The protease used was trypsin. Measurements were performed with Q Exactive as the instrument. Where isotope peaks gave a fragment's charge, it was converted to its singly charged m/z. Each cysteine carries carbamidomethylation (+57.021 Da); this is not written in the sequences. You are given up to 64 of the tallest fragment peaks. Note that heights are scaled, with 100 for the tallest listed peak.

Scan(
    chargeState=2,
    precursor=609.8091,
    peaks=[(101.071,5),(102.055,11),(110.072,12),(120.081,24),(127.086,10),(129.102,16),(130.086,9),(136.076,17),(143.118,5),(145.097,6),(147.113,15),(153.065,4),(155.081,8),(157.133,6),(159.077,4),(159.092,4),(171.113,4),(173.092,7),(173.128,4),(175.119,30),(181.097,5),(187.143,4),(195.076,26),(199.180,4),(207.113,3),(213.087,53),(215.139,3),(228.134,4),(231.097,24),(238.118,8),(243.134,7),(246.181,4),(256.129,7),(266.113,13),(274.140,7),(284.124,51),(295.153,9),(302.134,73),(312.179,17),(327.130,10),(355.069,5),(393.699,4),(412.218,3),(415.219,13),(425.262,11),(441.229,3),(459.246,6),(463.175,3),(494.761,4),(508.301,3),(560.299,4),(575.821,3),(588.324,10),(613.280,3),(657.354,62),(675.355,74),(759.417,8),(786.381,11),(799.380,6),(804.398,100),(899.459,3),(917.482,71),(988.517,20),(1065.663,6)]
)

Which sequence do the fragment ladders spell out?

At charge 2+, a precursor m/z of 609.8091 gives a neutral mass of 1217.604 Da.

y series, read from the C-terminus, beginning at water plus a proton (19.018):
y1 175.119: +156.101 = R
y2 312.179: +137.060 = H
y3 425.262: +113.083 = L/I
y4 588.324: +163.062 = Y
y5 675.355: +87.031 = S
y6 804.398: +129.043 = E
y7 917.482: +113.084 = L/I
y8 988.517: +71.035 = A
From the last y ion to the whole peptide (MH+): 230.09 = a gap consistent with E + T, or M + V

b fragments, read from the N-terminus, starting with one proton (1.007):
b2 231.097: +230.090 = a gap consistent with E + T, or M + V
b3 302.134: +71.037 = A
b4 415.219: +113.085 = L/I

The steps fix <gap 230.090>ALESYLHR, where a mass stands for residues that they leave open. L is written for L/I.

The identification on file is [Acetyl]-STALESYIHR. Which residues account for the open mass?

Gap 230.090 -> [Acetyl]-ST (230.090)
The whole peptide comes to 1217.604 Da, against 1217.604 measured.

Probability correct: 99%
Matched peaks:
a1+	102.055
imm(H)	110.072
imm(Y)	136.076
TA-CO internal	145.097
TA-H2O internal	155.081
TA internal	173.092
y1+	175.119
b2-H2O+	213.087
LE-CO internal	215.139
b2+	231.097
LE internal	243.134
a3+	274.140
b3-H2O+	284.124
y2-NH3+	295.153
b3+	302.134
y2+	312.179
y6-H2O++	393.699
b4+	415.219
y3+	425.262
y7++	459.246
y8++	494.761
y4+	588.324
b6-H2O+	613.280
y5+	675.355
y6-H2O+	786.381
y6+	804.398
y7+	917.482
y8+	988.517